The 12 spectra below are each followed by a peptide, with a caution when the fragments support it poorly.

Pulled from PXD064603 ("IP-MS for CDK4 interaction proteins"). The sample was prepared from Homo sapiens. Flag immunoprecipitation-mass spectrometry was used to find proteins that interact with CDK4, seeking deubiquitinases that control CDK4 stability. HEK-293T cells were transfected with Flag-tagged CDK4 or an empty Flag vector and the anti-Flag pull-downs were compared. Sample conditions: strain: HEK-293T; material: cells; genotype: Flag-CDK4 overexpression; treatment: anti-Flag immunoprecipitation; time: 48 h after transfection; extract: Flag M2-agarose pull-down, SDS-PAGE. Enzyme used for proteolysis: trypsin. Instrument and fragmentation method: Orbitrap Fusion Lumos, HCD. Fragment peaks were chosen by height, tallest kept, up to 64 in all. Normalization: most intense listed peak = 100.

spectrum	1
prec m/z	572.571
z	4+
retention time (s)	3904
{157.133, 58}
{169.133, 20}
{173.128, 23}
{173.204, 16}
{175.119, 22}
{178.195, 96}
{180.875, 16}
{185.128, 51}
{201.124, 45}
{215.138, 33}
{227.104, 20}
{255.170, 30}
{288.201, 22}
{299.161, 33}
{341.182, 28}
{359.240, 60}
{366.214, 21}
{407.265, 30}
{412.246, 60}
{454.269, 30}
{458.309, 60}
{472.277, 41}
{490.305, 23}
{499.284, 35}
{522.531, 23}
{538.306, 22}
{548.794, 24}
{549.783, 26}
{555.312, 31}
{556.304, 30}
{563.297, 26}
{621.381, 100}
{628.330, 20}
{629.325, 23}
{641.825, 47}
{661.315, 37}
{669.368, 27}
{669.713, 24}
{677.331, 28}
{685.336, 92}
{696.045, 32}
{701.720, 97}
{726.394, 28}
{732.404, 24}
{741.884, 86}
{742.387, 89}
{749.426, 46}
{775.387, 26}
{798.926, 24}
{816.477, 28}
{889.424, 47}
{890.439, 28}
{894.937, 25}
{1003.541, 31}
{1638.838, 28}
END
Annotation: {"y5": 621.38, "y12++": 685.34, "y13++ 13C": 742.39, "y13++": 741.88, "y3": 359.24, "y4": 458.31, "a2": 157.13, "b2": 185.13, "y11++": 641.83, "y6": 749.43, "y18++": 1003.54, "internal-PPLV": 407.27, "y9++": 548.79, "y6-NH3": 732.40, "y2": 288.20, "y1": 175.12}
Sequences that fit:
  LAPPLVTLLSGEPEVQYVALR plus a sodium ion in place of a proton (+21.982 Da), site not determined - 90%

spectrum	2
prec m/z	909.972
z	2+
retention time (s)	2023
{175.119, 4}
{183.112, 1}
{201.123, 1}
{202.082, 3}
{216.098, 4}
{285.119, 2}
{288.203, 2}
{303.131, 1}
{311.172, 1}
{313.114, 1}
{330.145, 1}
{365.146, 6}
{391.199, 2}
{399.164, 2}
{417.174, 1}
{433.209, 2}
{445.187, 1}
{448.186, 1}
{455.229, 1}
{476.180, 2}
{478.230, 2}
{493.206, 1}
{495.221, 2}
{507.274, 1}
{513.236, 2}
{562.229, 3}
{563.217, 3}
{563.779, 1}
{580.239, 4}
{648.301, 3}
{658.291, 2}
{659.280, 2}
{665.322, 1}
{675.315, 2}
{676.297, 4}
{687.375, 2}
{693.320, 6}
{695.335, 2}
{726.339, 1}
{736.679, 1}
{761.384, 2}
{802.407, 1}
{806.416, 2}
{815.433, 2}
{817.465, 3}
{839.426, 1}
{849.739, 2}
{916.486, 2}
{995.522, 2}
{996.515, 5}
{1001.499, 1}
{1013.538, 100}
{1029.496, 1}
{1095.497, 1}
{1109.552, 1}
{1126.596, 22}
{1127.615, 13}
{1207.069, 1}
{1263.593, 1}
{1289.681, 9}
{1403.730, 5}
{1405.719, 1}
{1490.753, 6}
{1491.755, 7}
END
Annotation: {"y8": 1013.54, "y10": 1289.68, "y12 13C": 1491.76, "internal-SNY": 365.15, "y12": 1490.75, "b6": 693.32, "y11": 1403.73, "y8-NH3": 996.52, "b6-NH3": 676.30, "y1": 175.12, "internal-SQ": 216.10, "internal-SN": 202.08, "b6-H2O": 675.32, "b5-NH3": 513.24, "internal-SNYI": 478.23, "y7": 916.49, "y5": 687.38, "y8-H2O": 995.52, "y2": 288.20, "b7": 806.42, "internal-NYI": 391.20, "y6": 815.43, "internal-SQS-H2O": 285.12, "internal-SQS": 303.13, "internal-QSNY": 493.21, "internal-PTQQD(+57.02)V": 726.34, "a6": 665.32, "b3-H2O": 311.17, "y8++": 507.27, "b2": 201.12, "b2-H2O": 183.11, "internal-SQSN": 417.17}
Sequences that fit:
  ISQSNYIPTQQD(+57.02)VLR - 70%
  other - 30%

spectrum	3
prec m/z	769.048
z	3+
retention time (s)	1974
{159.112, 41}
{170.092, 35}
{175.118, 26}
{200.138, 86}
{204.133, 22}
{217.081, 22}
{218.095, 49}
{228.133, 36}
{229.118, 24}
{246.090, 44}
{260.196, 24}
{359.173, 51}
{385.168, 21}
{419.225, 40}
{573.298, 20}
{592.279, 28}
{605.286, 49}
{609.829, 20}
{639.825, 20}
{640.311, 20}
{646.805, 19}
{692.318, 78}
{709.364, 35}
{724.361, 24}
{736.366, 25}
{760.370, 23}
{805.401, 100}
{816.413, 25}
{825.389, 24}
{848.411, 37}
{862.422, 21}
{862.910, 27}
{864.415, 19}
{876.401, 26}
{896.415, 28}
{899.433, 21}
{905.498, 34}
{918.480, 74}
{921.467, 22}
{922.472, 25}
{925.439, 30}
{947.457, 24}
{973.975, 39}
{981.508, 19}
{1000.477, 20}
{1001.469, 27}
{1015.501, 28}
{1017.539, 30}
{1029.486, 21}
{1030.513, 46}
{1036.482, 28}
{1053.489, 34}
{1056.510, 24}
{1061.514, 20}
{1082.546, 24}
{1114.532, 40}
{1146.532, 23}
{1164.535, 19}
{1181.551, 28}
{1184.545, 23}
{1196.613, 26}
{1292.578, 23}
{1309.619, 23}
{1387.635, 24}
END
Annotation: none made
Sequences that fit: no confident match

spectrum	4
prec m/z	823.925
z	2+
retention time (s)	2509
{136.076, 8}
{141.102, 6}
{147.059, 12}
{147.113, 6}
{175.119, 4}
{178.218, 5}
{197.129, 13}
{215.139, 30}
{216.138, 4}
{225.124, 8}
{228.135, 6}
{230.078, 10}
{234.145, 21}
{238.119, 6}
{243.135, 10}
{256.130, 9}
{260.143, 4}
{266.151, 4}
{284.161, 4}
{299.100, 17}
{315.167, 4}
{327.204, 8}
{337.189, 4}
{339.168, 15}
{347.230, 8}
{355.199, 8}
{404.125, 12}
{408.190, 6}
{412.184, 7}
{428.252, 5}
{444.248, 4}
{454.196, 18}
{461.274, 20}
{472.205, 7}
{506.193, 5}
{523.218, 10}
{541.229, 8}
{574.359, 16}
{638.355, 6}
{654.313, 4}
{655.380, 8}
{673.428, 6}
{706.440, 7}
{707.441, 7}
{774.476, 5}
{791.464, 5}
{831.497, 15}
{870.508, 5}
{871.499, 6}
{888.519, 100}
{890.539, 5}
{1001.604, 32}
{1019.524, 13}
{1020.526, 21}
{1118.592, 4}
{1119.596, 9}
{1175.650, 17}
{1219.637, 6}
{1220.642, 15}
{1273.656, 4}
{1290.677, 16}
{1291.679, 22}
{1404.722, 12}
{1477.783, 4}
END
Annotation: {"y9": 888.52, "y10": 1001.60, "a2": 215.14, "y12 13C": 1291.68, "y2": 234.15, "y4": 461.27, "b4-H2O": 454.20, "y11": 1175.65, "y5": 574.36, "y12": 1290.68, "b3-H2O": 339.17, "y8": 831.50, "internal-NDC(+71.04)": 404.13, "y13": 1404.72, "internal-ND": 230.08, "b2": 243.14, "b2-H2O": 225.12, "internal-VLN": 327.20, "y3": 347.23, "b4": 472.21, "y6": 673.43, "y9-NH3": 871.50, "internal-IN": 228.14, "y1": 147.11, "internal-TVLN": 428.25, "y9-H2O": 870.51, "y7": 774.48, "internal-NIS": 315.17, "y4-NH3": 444.25, "y12-NH3": 1273.66, "y2-H2O": 216.14}
Sequences that fit:
  EINDC(+71.04)IGGTVLNISK - 90%

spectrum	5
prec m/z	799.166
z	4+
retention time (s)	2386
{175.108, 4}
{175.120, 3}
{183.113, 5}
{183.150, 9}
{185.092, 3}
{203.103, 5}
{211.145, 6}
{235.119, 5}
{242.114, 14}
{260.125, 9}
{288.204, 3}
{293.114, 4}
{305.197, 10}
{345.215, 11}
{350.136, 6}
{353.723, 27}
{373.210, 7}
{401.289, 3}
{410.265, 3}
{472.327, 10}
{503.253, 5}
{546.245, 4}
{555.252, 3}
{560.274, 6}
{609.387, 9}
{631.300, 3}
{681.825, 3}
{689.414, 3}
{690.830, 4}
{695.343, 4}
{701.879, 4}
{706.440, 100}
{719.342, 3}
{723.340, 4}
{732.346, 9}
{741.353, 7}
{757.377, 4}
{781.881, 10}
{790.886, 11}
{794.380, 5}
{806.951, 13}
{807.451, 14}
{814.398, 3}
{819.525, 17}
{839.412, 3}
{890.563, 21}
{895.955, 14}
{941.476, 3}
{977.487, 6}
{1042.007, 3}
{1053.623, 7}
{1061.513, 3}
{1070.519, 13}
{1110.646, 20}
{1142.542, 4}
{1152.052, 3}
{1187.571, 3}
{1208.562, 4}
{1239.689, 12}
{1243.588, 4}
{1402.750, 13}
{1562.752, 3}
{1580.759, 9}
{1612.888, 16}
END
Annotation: none made
Sequences that fit: no peptide assigned

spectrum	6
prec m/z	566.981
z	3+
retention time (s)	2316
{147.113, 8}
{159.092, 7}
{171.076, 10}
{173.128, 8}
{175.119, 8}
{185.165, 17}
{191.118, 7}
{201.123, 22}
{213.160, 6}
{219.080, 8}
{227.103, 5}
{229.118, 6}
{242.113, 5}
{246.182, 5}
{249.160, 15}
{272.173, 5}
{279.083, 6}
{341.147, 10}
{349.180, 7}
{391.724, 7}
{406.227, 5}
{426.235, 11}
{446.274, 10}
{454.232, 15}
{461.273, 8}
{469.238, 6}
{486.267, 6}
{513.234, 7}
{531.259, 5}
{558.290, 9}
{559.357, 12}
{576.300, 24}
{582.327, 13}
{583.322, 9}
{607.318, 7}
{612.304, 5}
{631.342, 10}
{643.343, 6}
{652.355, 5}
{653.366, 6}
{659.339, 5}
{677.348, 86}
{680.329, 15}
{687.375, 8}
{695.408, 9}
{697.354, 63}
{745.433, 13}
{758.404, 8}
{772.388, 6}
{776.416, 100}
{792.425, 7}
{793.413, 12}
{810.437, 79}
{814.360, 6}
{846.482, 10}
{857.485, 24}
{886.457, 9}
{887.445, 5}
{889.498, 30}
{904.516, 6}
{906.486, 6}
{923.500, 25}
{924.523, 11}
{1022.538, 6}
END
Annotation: {"y8": 776.42, "y7": 677.35, "b7": 810.44, "b6": 697.35, "y9": 889.50, "y6": 576.30, "a2": 201.12, "internal-LV-CO": 185.17, "b6-NH3": 680.33, "internal-PENI": 454.23, "b7-NH3": 793.41, "internal-PEN": 341.15, "y6-H2O": 558.29, "y1": 147.11, "y8-H2O": 758.40, "y5": 461.27, "b7-H2O": 792.43, "b6++": 349.18, "internal-LV": 213.16, "b2": 229.12, "internal-KPEN": 469.24, "y2": 246.18, "y7-H2O": 659.34, "internal-PE": 227.10}
Sequences that fit:
  DLKPENILVTS(+27.99)GGTVK - 85%
  other - 15%

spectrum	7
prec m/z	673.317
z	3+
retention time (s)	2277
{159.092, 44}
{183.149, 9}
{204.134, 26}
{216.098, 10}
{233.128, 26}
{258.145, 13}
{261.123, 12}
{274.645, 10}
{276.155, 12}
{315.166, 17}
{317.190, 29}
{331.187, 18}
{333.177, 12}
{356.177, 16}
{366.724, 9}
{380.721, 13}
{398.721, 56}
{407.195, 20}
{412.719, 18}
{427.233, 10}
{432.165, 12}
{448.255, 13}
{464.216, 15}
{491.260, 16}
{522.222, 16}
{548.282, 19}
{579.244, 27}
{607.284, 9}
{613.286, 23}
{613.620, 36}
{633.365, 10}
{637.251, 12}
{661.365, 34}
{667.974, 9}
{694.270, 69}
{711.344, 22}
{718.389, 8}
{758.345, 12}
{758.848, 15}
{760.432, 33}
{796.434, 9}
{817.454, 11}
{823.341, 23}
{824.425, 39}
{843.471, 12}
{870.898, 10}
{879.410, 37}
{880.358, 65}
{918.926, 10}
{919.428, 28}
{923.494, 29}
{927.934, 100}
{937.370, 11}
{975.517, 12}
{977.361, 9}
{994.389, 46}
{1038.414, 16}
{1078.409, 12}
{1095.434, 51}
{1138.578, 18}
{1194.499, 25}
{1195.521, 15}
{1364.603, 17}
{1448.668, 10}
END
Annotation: {"y15++": 927.93, "y5": 694.27, "y6": 880.36, "y8": 1095.43, "y7": 994.39, "imm. W": 159.09, "y14++": 879.41, "b8": 923.49, "y15-NH3++": 919.43, "y4": 579.24, "y1": 204.13, "a2": 233.13, "b12-H2O++": 711.34, "b10": 1138.58, "y2-H2O": 315.17, "y3": 464.22, "y12++ 13C": 758.85, "y2": 333.18, "b2": 261.12, "y8-NH3": 1078.41, "y12++": 758.35, "y6-NH3++": 432.17, "y14-NH3++": 870.90, "internal-TN": 216.10, "y15-H2O++": 918.93, "y7-NH3": 977.36}
Sequences that fit:
  YPIEHGIITNWDDMEK(+57.02) - 25%
  YPIEHGIITNWDDME(+57.02)K - 15%
  YPIEHGIITNWD(+57.02)DMEK - 10%
  YPIEHGIITNWDD(+57.02)MEK - 10%
  other - 40%

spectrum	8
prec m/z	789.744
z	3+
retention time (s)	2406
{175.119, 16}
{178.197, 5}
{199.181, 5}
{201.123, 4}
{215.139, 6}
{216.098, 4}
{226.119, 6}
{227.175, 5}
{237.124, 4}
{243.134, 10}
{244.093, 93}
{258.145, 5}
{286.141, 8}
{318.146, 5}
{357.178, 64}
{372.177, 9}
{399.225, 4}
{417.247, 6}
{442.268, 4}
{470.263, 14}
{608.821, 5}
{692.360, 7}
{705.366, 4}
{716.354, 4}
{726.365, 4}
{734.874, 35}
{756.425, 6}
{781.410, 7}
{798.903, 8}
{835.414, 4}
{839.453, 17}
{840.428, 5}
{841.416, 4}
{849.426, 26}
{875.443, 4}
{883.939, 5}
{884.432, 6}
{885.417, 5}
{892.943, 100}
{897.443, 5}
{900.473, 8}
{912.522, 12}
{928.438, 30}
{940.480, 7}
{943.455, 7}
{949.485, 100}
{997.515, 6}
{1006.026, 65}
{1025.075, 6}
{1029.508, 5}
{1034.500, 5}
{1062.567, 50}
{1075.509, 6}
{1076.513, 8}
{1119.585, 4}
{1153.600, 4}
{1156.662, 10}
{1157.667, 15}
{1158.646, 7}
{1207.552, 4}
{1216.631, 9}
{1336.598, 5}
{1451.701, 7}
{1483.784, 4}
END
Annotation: {"y16++": 892.94, "y17++": 949.49, "b2": 244.09, "y18++": 1006.03, "b3": 357.18, "y19++": 1062.57, "y13++": 734.87, "y15++": 849.43, "y1": 175.12, "b4": 470.26, "internal-LE": 243.13, "internal-ELE": 372.18, "y8": 900.47, "internal-D(+57.02)L": 286.14, "y14++": 798.90, "y13-NH3": 1451.70, "y17-H2O++": 940.48, "y18-NH3++": 997.52, "y16-NH3++": 884.43, "internal-QP": 226.12, "y6": 756.43, "internal-LE-CO": 215.14, "y3": 417.25, "internal-LL": 227.18, "internal-D(+57.02)L-CO": 258.15, "internal-LL-CO": 199.18, "y15-H2O++": 840.43, "y16-H2O++": 883.94, "y13-NH3++": 726.37, "internal-D(+57.02)LL": 399.23, "internal-LS": 201.12, "a2": 216.10, "a4": 442.27}
Sequences that fit:
  AD(+57.02)LLLSTQPGREEGSPLELER - 45%
  (+57.02)-ADLLLSTQPGREEGSPLELER - 30%
  other - 25%

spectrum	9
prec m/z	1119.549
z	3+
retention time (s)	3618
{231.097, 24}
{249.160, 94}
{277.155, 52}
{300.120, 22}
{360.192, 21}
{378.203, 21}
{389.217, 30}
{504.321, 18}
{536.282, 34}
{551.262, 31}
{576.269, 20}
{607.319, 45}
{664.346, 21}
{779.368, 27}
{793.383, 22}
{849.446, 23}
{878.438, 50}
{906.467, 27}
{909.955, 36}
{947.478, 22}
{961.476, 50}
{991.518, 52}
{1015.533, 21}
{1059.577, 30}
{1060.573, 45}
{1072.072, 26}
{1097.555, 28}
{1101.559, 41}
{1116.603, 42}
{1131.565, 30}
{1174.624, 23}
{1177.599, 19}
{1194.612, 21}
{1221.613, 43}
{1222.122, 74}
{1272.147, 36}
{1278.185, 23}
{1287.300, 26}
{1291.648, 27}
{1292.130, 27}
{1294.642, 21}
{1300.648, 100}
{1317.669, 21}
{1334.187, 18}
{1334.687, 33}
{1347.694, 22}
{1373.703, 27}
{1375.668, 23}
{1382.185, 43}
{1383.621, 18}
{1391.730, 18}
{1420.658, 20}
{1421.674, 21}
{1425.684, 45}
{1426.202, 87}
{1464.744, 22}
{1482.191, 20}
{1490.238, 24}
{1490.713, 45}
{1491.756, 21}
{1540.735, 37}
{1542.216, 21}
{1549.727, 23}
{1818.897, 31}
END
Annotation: none made
Sequences that fit: unknown

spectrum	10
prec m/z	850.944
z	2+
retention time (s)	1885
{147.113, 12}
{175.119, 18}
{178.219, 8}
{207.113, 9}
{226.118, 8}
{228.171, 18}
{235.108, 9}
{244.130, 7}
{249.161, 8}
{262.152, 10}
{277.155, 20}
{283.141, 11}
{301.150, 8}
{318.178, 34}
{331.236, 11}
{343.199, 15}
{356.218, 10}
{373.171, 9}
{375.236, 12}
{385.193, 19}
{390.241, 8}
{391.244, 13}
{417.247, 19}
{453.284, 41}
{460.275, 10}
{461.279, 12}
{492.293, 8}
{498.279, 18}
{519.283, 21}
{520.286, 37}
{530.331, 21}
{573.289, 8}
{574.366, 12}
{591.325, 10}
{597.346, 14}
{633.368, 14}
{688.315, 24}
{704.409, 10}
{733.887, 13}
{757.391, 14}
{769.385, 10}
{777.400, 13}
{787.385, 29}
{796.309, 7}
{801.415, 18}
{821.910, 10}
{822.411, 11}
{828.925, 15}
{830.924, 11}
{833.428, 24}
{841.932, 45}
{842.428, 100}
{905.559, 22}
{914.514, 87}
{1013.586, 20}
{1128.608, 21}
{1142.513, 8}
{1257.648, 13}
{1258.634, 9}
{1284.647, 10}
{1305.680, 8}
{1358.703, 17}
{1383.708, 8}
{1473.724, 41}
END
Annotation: {"parent-NH3++": 842.43, "y13": 1473.72, "y3": 318.18, "y5": 530.33, "y4": 417.25, "b2": 228.17, "y14++": 801.42, "y12": 1358.70, "b3": 343.20, "y11": 1257.65, "y1": 147.11, "b14-NH3++": 769.39, "b11": 1284.65, "y3-NH3": 301.15, "b12": 1383.71, "y2-NH3": 244.13}
Sequences that fit:
  VKDTDD(+57.02)VPMILVGNK - 25%
  VKDTDDVPM(+57.02)ILVGNK - 25%
  VKDTD(+57.02)DVPMILVGNK - 20%
  other - 30%

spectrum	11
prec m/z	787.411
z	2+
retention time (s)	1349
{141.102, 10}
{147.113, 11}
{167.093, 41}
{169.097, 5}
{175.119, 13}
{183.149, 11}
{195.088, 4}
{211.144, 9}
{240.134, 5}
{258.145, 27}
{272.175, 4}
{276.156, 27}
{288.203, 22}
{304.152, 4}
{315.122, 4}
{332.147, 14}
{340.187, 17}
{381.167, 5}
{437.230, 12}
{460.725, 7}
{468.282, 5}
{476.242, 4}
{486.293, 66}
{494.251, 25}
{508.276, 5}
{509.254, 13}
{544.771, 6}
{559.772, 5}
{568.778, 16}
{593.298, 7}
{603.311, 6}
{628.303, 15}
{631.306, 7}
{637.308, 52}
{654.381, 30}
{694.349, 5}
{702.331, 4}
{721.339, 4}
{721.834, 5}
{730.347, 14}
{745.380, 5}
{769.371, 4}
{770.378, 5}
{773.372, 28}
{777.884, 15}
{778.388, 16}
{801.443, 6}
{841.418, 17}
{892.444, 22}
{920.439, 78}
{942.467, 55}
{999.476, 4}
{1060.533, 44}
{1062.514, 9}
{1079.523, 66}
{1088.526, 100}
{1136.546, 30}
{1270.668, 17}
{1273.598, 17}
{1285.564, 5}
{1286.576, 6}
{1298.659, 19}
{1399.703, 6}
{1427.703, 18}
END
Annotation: {"b10": 1088.53, "b8": 920.44, "y4": 486.29, "a10": 1060.53, "y6": 654.38, "b7": 773.37, "y2": 276.16, "y2-H2O": 258.15, "a8": 892.44, "b12": 1298.66, "b13": 1427.70, "internal-PIE": 340.19, "a12": 1270.67, "b9++": 509.25, "y1": 147.11, "internal-PI-CO": 183.15, "internal-PA-CO": 141.10, "internal-PI": 211.14, "b5": 631.31, "b8++": 460.73, "b11++": 593.30, "b10++": 544.77, "y7": 801.44, "y4-H2O": 468.28, "internal-PA": 169.10, "internal-PAPIE": 508.28, "a7": 745.38, "b6": 702.33, "b9-H2O": 999.48}
Sequences that fit:
  C(+57.02)R(+14.02)VNSAAFPAPIEK - 85%
  other - 15%

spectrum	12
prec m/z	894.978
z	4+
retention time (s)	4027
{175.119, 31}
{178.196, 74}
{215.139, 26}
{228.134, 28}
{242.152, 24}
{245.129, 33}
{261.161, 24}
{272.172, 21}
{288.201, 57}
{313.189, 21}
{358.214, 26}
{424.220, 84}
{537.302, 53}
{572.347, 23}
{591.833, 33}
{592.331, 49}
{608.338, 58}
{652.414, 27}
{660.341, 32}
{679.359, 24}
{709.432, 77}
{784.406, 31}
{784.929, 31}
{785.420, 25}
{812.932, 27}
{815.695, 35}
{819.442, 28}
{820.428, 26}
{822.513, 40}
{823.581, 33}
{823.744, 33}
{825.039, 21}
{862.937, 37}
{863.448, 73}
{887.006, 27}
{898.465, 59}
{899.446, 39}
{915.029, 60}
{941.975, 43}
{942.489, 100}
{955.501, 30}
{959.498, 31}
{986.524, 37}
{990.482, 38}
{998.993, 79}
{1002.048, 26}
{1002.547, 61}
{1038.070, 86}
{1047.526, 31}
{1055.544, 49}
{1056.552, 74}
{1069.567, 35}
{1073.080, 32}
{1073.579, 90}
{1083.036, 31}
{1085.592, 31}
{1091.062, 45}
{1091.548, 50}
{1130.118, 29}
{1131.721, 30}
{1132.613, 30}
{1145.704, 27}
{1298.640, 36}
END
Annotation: {"y19++": 998.99, "b9": 1056.55, "y17++": 898.47, "y2": 288.20, "y20++": 1055.54, "y21++": 1091.06, "y18++": 941.98, "y19-NH3++": 990.48, "y16++": 862.94, "y9": 986.52, "y6": 660.34, "y10": 1085.59, "y1": 175.12, "b2": 215.14, "internal-PFI": 358.21, "internal-AIG": 242.15, "b5": 572.35, "internal-VVN": 313.19}
Sequences that fit:
  LTPFIIQENLNLALNSASAIGC(+71.04)HVVNIGAEDLR - 35%
  other - 65%